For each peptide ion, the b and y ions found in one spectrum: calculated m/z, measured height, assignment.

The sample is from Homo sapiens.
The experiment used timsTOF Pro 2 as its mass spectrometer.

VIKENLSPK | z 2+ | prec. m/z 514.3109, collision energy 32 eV
244.166 67 y2
331.198 68 y3
558.325 71 y5
687.367 100 y6
784.456 69 b7
815.462 81 y7
928.546 21 y8

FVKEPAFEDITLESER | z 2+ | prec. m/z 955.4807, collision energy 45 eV
375.239 58 b3
504.282 59 b4
633.320 100 y5
847.452 47 y7
1238.590 81 y10
1309.627 86 y11
1390.725 87 b12
1406.680 49 y12
1535.722 67 y13

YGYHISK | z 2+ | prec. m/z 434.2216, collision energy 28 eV
234.145 38 y2
347.229 34 y3
384.155 60 b3
484.288 100 y4
521.214 79 b4
634.298 32 b5
647.351 45 y5
704.373 73 y6
721.330 35 b6

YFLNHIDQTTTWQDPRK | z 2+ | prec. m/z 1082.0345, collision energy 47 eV
400.267 90 y3
788.409 83 b6
903.436 100 b7
1260.633 76 y10
1375.660 55 y11

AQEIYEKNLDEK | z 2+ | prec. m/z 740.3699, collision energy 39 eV
200.103 82 b2
276.155 98 y2
329.146 100 b3
391.182 76 y3
605.293 67 b5
618.309 60 y5
746.404 42 y6
875.447 94 y7
1038.510 95 y8
1089.557 67 b9
1151.594 89 y9
1280.637 73 y10
1333.627 56 b11

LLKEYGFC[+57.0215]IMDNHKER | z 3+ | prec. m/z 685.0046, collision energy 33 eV
285.161 61 y4^2
304.162 36 y2
342.183 47 y5^2
355.270 29 b3
399.696 11 y6^2
432.257 13 y3
484.313 30 b4
506.252 47 b8^2
521.759 31 y8^2
569.315 18 y4
647.376 20 b5
675.308 28 y10^2
683.358 24 y5
703.819 50 y11^2
704.398 22 b6
785.350 44 y12^2
798.385 21 y6
849.872 100 y13^2
913.919 55 y14^2
929.426 48 y7
939.948 37 b15^2
970.461 44 y15^2
1042.510 17 y8
1202.541 31 y9
1370.648 28 b11

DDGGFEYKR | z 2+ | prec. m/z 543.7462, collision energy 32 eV
231.061 100 b2
466.277 34 y3
595.320 34 y4
742.388 56 y5
799.410 56 y6
856.431 26 y7